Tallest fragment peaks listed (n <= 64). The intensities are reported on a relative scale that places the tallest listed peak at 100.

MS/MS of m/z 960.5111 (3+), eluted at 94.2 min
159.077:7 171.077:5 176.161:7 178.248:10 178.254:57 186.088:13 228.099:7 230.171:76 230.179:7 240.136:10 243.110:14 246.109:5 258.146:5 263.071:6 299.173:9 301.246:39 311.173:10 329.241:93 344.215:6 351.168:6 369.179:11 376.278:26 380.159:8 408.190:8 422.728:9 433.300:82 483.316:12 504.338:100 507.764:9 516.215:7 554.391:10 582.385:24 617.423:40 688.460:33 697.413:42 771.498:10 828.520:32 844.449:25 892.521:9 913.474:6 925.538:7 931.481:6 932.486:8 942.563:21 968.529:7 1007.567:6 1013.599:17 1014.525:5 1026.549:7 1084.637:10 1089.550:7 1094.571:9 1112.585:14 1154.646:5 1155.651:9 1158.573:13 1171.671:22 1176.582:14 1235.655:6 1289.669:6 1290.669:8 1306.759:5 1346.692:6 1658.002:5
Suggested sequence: (+229.16)-VPGVDM(+15.99)STGSLGQGLSAANGM(+15.99)ALAGK(+229.16) [secure, 99%]
Mods: a TMT 6/10/11-plex tag on the N-terminus, oxidation on M6, oxidation on M21 and a TMT 6/10/11-plex tag on K26
Elemental formula: C115[13C]8H209N31[15N]2O41S2
Theoretical neutral mass: 2878.4934 Da
Error: +6.3 ppm
Intensity explained: 81%
Bonds covered: 16 of 25
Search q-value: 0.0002
Neutral mass: 2878.511 Da
Residues whose order the peaks leave open: P2-G3, T8-G9, Q13-N19, G20-M21
What each peak is: 504.338 (y3) | 329.241 (b1) | 433.300 (y2) | 230.171 (tag ion) | 697.413 (b5) | 617.423 (y4) | 301.246 (a1) | 688.460 (y5) | 828.520 (y7-CH4SO) | 376.278 (y1) | 844.449 (b6) | 582.385 (b4) | 1171.671 (y11-CH4SO) | 942.563 (y8-CH4SO) | 1013.599 (y9-CH4SO) | 1112.585 (b10-CH4SO) | 1176.582 (b10) | 243.110 (internal GQG) | 1158.573 (b10-H2O) | 186.088 (internal GQ) | 483.316 (b3) | 369.179 (internal PGVD) | 1084.637 (y10-CH4SO) | 771.498 (y6-CH4SO) | 240.136 (internal GSL-H2O) | 554.391 (a4) | 892.521 (y7) | 299.173 (internal LGQ) | 1290.669 (b11 13C) | 228.099 (internal STG-H2O) | 159.077 (internal TG) | 968.529 (b8-CH4SO) | 1089.550 (b9) | 516.215 (internal PGVDM(+15.99)) | 913.474 (b7-H2O) | 931.481 (b7) | 263.071 (internal DM(+15.99)) | 1289.669 (b11) | 1346.692 (b12) | 1014.525 (b8-H2O) | 258.146 (internal GSL) | 246.109 (internal STG)

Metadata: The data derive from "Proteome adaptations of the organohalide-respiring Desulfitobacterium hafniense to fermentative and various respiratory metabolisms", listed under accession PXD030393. Derived from Desulfitobacterium hafniense DCB-2. Enzymatic digestion was performed using trypsin. Which instrument and fragmentation? Orbitrap Fusion Lumos and HCD.